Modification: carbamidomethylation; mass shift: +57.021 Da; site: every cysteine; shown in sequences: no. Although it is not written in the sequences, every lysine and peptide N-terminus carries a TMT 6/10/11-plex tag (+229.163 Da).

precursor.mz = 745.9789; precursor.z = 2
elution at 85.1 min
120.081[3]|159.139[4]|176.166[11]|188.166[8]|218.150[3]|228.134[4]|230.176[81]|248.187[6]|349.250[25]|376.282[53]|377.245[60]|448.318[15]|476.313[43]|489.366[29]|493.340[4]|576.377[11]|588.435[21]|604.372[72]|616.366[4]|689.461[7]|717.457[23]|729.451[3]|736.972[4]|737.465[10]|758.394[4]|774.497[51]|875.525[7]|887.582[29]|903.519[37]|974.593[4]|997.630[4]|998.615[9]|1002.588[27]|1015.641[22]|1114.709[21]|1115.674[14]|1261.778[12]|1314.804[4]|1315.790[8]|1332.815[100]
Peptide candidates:
  FVQIGEVIK	near certain
Bonds covered: 7 of 8
From protein: Elongation factor P (efp, P0A6N6)
Protein's organism: Escherichia coli
Neutral mass: 1489.943 Da
Stretches of unproven order: G5-E6
Annotated peaks: 120.081: imm. F | 228.134: int(VQ) | 349.250: a1 | 376.282: y1 | 377.245: b1 | 448.318: a2 | 476.313: b2 | 489.366: y2 | 576.377: a3 | 588.435: y3 | 604.372: b3 | 689.461: a4 | 717.457: b4 | 736.972: p-H2O++ | 737.465: p-NH3++ | 774.497: y5 | 875.525: a6 | 887.582: y6 | 903.519: b6 | 974.593: a7 | 997.630: y7-H2O | 998.615: y7-NH3 | 1002.588: b7 | 1015.641: y7 | 1114.709: y8 | 1115.674: b8

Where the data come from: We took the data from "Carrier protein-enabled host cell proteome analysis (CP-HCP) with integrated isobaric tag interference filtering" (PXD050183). Organism of origin: Escherichia coli. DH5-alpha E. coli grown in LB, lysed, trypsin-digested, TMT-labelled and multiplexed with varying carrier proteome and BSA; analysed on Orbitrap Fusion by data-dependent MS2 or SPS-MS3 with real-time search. Recorded for this sample: strain: DH5-alpha; material: cell lysate digest; medium: LB broth. The proteins were cleaved with trypsin. Mass spectrometer Orbitrap Fusion, fragmentation HCD.